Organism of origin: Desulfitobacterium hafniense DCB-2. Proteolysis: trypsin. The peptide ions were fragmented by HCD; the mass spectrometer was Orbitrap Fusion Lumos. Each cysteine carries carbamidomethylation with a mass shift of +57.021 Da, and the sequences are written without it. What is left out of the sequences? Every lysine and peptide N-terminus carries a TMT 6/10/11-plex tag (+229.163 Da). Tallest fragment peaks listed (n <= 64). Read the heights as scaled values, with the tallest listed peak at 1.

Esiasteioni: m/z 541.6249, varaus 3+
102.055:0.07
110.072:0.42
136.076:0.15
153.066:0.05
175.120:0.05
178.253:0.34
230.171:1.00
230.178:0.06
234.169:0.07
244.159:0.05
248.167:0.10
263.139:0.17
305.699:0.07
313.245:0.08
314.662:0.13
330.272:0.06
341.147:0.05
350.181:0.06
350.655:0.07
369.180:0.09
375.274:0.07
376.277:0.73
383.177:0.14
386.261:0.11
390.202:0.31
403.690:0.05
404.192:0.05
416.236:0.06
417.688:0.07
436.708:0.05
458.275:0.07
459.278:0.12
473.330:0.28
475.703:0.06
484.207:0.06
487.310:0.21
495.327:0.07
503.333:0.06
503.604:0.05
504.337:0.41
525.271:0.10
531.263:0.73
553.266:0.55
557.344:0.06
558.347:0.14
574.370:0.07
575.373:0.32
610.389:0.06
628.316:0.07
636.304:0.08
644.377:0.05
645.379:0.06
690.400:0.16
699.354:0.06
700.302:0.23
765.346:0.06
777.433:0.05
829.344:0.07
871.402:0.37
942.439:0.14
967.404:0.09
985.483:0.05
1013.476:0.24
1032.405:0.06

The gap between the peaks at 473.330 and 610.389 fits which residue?
The match is histidine (H): gap 137.059, residue mass 137.059.

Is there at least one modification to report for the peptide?
Negative.

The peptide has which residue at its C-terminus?
Proline [P].

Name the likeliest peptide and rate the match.
GEDPAGDAAHKP
How sure: 0.99

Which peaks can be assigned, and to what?
  102.055 immonium E
  110.072 immonium H
  230.171 whole tag
  305.699 y3²⁺
  341.147 internal DPAG
  416.236 b2
  473.330 y2
  531.263 b3
  610.389 y3
  628.316 b4
  699.354 b5
  871.402 b7
  942.439 b8
  985.483 a9
  1013.476 b9

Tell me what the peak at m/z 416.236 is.
The peak at m/z 416.236 is the ion b2, which here means the first 2 residues (GE), charge 1+.

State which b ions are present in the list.
b2, b3, b4, b5, b7, b8 and b9.